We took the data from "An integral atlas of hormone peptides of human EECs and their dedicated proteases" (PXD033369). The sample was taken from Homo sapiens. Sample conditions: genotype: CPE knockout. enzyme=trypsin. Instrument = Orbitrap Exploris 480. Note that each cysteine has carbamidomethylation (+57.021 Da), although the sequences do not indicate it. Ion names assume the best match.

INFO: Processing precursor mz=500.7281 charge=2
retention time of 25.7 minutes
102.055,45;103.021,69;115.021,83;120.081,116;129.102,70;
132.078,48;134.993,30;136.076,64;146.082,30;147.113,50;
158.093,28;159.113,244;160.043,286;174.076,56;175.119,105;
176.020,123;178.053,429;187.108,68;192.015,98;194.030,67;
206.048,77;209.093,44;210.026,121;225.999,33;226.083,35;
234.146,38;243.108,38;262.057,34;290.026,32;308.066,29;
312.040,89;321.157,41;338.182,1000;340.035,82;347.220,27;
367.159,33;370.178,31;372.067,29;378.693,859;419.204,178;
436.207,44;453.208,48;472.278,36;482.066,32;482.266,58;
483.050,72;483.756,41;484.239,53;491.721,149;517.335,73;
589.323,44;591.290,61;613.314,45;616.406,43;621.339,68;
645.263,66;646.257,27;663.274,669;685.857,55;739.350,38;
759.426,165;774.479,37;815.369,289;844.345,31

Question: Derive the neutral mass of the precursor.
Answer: A neutral mass of 999.442 Da follows from (m/z − 1.00728) × 2.

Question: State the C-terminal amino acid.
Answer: That is arginine (R).

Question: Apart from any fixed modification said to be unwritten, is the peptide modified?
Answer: None to report.

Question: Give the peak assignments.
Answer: {"y1": 175.119, "y2": 338.182, "y3": 453.208, "y5^2": 378.693, "y6^2": 436.207, "b5": 663.274, "y1-NH3": 158.093, "y2-NH3": 321.157, "y5-NH3": 739.350, "y5-NH3^2": 370.178, "b5-H2O": 645.263, "a1": 102.055, "parent-H2O^2": 491.721, "int(DFR)": 419.204, "immonium F": 120.081, "immonium Y": 136.076}

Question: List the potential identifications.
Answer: EDFRDYR, 0.98

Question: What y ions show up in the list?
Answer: y1, y2, y3, y5 and y6.

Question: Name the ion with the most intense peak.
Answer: The identity of the m/z 338.182 peak is y2: the last 2 residues (YR), charge 1+.

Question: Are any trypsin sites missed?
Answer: It contains 1, located after R4.